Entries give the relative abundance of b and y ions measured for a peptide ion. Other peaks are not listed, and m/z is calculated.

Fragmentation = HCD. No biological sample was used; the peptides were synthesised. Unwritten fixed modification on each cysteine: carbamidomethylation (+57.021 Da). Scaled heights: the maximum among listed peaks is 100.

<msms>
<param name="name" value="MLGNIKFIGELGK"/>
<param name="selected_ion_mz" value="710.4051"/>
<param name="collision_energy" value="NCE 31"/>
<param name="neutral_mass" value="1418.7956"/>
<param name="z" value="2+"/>
<mz_array>147.113 204.134 245.132 302.153 317.218 446.261 503.282 559.832 588.343 616.366 644.885 657.375 763.435 804.444 891.530 917.528 974.549 1103.592 1118.657 1175.678 1216.676 1288.762</mz_array>
<intensity_array>9 31 41 53 25 10 100 22 58 35 31 14 73 7 3 7 2 7 11 69 5 6</intensity_array>
<annotation>"y1" "y2" "b2" "b3" "y3" "y4" "y5" "y10^2+" "y11^2+" "y6" "y12^2+" "b6" "y7" "b7" "y8" "b8" "b9" "b10" "y10" "y11" "b11" "y12"</annotation>
</msms>

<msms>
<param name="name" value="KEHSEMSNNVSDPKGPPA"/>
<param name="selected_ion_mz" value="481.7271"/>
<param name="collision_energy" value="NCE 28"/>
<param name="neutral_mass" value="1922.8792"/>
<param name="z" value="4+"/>
<mz_array>187.108 283.668 284.160 341.182 353.150 371.663 395.204 415.179 469.277 472.201 528.575 529.222 547.583 556.255 566.330 578.756 579.934 679.786 681.357 742.319 768.389 820.870 943.394</mz_array>
<intensity_array>8 9 7 7 4 3 2 7 2 26 1 100 9 2 43 7 2 5 8 2 32 1 4</intensity_array>
<annotation>"y2" "y6^2+" "y3" "y4" "b9^3+" "b6^2+" "b3" "b7^2+" "y5" "b8^2+" "b14^3+" "b9^2+" "b15^3+" "y16^3+" "y6" "b10^2+" "b16^3+" "b12^2+" "y7" "b6" "y8" "b15^2+" "b8"</annotation>
</msms>

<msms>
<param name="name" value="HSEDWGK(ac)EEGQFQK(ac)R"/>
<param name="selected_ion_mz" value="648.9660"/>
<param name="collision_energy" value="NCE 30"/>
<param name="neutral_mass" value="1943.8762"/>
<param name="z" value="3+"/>
<mz_array>175.119 225.098 310.679 345.224 441.691 469.168 473.283 506.212 620.352 655.247 712.269 748.410 805.432 882.374 934.474 1011.417 1063.517 1140.459 1197.481 1325.539</mz_array>
<intensity_array>28 11 10 41 21 23 61 9 91 27 31 29 100 71 50 35 39 14 8 9</intensity_array>
<annotation>"y1" "b2" "y4^2+" "y2" "b7^2+" "b4" "y3" "b8^2+" "y4" "b5" "b6" "y5" "y6" "b7" "y7" "b8" "y8" "b9" "b10" "b11"</annotation>
</msms>

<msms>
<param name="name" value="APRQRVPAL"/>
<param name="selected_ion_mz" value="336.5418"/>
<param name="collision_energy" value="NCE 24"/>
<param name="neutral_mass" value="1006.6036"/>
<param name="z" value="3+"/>
<mz_array>132.102 305.183 354.717 403.243 438.762 468.791</mz_array>
<intensity_array>12 6 15 6 100 7</intensity_array>
<annotation>"y1" "b5^2+" "b6^2+" "b7^2+" "b8^2+" "y8^2+"</annotation>
</msms>

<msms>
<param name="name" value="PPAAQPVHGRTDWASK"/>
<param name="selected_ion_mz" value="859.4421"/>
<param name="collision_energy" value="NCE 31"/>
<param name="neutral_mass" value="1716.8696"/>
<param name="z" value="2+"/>
<mz_array>337.187 465.246 491.261 614.315 742.873 762.389 810.916 1227.623 1253.639</mz_array>
<intensity_array>20 40 40 40 40 20 80 40 100</intensity_array>
<annotation>"b4" "b5" "y4" "b12^2+" "b14^2+" "y14^2+" "y15^2+" "b12" "y11"</annotation>
</msms>

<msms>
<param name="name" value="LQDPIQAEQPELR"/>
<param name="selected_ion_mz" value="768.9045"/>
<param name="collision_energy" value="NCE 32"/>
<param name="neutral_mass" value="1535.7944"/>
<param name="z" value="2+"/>
<mz_array>175.119 242.150 288.203 357.177 454.230 514.298 567.314 590.820 642.357 648.333 695.372 766.409 771.400 842.437 895.452 970.495 1083.579 1180.632 1295.659</mz_array>
<intensity_array>28 38 20 32 11 48 3 15 28 4 4 3 35 67 3 64 19 100 48</intensity_array>
<annotation>"y1" "b2" "y2" "b3" "b4" "y4" "b5" "y10^2+" "y5" "y11^2+" "b6" "b7" "y6" "y7" "b8" "y8" "y9" "y10" "y11"</annotation>
</msms>